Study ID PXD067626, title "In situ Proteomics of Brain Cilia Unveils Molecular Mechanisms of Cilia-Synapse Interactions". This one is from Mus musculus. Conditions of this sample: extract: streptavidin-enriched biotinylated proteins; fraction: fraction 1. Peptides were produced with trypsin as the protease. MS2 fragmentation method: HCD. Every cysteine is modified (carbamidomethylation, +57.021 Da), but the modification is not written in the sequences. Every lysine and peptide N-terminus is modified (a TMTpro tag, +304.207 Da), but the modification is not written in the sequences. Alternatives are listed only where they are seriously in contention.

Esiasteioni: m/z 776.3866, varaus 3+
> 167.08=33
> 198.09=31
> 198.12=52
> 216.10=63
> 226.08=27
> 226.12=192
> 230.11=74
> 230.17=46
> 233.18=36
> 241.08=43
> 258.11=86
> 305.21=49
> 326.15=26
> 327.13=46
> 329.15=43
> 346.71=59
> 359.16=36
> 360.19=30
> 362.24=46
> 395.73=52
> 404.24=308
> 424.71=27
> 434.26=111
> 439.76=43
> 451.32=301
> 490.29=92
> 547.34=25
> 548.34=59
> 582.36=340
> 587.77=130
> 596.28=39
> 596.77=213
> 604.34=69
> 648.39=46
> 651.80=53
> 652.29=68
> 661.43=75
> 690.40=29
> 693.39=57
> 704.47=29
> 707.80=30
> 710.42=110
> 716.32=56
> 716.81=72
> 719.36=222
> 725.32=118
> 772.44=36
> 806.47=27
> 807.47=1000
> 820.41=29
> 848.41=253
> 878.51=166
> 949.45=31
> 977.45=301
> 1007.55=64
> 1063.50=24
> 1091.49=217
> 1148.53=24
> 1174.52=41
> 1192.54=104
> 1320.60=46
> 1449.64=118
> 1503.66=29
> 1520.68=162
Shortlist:
#1 GQNDEENTQEAPQMK [0.99]
Modifications: only the fixed ones
Formula: C83[13C]14H157N23[15N]4O36S
Calculated mass: 2326.1356 Da
Intensity explained: 75%
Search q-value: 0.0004
Organism: Mus musculus
Interpreted peaks: 198.09 [internal-NT-H2O], 198.12 [internal-PQ-CO], 216.10 [internal-NT], 226.12 [internal-PQ], 230.11 [internal-TQ], 258.11 [internal-QE], 305.21 [cleaved tag], 329.15 [internal-QEA], 359.16 [internal-TQE], 362.24 [b1], 395.73 [y4-NH3++], 404.24 [y4++], 439.76 [y5++], 451.32 [y1], 490.29 [b2], 582.36 [y2], 604.34 [b3], 693.39 [y3-NH3], 710.42 [y3], 719.36 [b4], 807.47 [y4], 820.41 [a5], 848.41 [b5], 878.51 [y5], 949.45 [a6], 977.45 [b6], 1007.55 [y6], 1063.50 [a7], 1091.49 [b7], 1174.52 [b8-H2O], 1192.54 [b8], 1320.60 [b9], 1449.64 [b10], 1503.66 [b11-NH3], 1520.68 [b11]